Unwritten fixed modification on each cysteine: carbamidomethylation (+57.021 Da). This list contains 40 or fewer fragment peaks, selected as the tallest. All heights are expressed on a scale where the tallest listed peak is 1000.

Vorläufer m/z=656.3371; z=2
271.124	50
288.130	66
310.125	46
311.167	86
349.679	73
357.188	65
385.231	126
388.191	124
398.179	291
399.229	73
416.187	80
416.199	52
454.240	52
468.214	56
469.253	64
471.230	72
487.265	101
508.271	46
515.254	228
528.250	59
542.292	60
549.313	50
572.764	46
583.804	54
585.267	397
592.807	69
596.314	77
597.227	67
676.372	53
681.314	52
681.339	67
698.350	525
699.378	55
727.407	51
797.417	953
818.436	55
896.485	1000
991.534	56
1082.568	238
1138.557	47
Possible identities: {"GATWVVLGHSER": 0.99}
Chemical formula: C58H90N18O17; Monoisotopic mass: 1310.6731 Da; Matched intensity: 74%; Bonds covered: 6 of 11; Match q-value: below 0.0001; Precursor neutral mass: 1310.660 Da; Specificity: one end was not made by the enzyme
Fragment ions:
- 288.130: int TW
- 349.679: y6++
- 388.191: a4
- 398.179: b4-H2O
- 416.187: b4
- 487.265: a5
- 515.254: b5
- 528.250: y4
- 585.267: y5
- 596.314: b6-H2O
- 698.350: y6
- 727.407: b7
- 797.417: y7
- 896.485: y8
- 1082.568: y9

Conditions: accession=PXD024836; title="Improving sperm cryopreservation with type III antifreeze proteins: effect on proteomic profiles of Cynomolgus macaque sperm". Sample details: organism: Macaca fascicularis; material: sperm. Digestion of the proteins employed trypsin. Data were collected on timsTOF Pro.